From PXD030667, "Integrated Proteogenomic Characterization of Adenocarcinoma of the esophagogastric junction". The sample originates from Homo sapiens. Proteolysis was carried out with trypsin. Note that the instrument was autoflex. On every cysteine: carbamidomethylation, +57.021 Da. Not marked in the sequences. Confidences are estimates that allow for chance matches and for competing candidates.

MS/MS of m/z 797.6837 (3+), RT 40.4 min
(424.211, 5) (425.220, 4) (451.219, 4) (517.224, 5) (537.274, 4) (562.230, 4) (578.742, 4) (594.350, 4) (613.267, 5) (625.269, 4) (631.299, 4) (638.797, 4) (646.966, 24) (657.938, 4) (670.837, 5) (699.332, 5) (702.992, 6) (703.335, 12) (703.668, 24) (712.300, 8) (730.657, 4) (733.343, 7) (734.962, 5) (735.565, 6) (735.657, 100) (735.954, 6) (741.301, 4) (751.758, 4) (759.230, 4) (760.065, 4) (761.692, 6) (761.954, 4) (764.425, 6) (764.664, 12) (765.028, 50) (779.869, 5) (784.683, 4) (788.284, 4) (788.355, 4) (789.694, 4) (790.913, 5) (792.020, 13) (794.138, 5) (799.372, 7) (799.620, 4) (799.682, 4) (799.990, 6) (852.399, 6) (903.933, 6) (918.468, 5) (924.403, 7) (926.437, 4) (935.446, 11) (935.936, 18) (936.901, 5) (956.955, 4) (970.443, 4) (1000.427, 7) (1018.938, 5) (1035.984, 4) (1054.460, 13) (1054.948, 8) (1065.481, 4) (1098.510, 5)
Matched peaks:
  424.211 b5-H2O
  625.269 y11-H2O 2+
  735.657 y22 3+
  764.664 y23 3+
  765.028 parent-H3PO4 3+
  792.020 parent-NH3 3+
  852.399 y8-H3PO4
  926.437 y19-H3PO4 2+
  1018.938 y20 2+
  1054.460 y21 2+
Proposed peptide: VSPASPAGSPSADFAVHGES(ph)LGDR
Assignment confidence: 25%
Could also be: VSPASPAGS(ph)PSADFAVHGESLGDR (15%); VSPAS(ph)PAGSPSADFAVHGESLGDR (10%); VSPASPAGSPS(ph)ADFAVHGESLGDR (5%)
Positional isomers that this scan does not fully resolve.
Observed mass: 2390.029 Da